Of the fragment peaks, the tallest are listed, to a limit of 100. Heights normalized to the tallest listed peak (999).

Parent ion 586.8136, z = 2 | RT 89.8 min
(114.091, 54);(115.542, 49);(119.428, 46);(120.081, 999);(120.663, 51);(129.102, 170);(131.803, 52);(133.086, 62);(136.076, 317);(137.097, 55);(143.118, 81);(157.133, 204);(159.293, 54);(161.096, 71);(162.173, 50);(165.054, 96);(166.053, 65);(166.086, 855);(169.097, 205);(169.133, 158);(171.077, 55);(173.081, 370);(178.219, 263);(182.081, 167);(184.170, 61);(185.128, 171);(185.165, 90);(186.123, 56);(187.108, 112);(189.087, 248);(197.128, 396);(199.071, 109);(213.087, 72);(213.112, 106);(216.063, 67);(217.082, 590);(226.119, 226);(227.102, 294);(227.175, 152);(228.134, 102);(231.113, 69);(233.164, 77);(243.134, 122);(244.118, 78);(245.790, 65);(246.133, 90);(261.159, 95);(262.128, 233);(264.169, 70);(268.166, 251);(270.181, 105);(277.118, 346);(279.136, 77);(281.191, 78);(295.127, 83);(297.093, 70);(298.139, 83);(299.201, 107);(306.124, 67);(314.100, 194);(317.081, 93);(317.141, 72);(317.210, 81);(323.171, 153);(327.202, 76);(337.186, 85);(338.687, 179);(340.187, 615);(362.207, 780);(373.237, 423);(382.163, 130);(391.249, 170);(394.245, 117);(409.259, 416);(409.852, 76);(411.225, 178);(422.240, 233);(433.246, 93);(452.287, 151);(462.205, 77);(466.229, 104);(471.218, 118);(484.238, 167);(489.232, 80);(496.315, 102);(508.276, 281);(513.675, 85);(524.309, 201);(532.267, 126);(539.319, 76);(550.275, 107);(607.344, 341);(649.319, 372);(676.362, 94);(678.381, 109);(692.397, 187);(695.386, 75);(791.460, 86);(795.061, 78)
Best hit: LAPELPAVSEF
Estimated confidence: 99%
Alternatives: -
Modifications: none
Formula: C55H85N11O17
Error: +0.1 ppm
Share of listed intensity explained: 34%
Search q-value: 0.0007
Protein match: Trifunctional enzyme subunit beta, mitochondrial (HADHB, P55084)
Measured neutral mass: 1171.613 Da
Order not fixed by the main ion series: L1-A2, P3-E4, P6-A7
Peak annotations:
120.081 Imm-F
157.133 a2+
166.086 y1+
185.128 b2+
264.169 b3-H2O+
268.166 int PAV
277.118 y2-H2O+
295.127 y2+
298.139 int APE
340.187 int PEL
382.163 y3+
411.225 b4+
484.238 int PAVSE
496.315 a5+
508.276 int PELPA
524.309 b5+
607.344 int PELPAV
649.319 y6+
692.397 b7+
791.460 b8+

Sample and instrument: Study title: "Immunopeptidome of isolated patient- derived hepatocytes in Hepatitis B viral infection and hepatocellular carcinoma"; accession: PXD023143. Sample: Homo sapiens. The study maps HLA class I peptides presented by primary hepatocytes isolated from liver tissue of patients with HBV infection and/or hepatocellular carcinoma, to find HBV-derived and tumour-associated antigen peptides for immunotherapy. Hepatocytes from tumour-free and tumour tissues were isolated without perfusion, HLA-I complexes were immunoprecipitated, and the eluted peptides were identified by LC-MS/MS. The sample: extract: HLA-I bound peptides (immunoprecipitation). Measurement was carried out with no protease digestion. MS2 spectra: HCD, acquired on Orbitrap Fusion Lumos.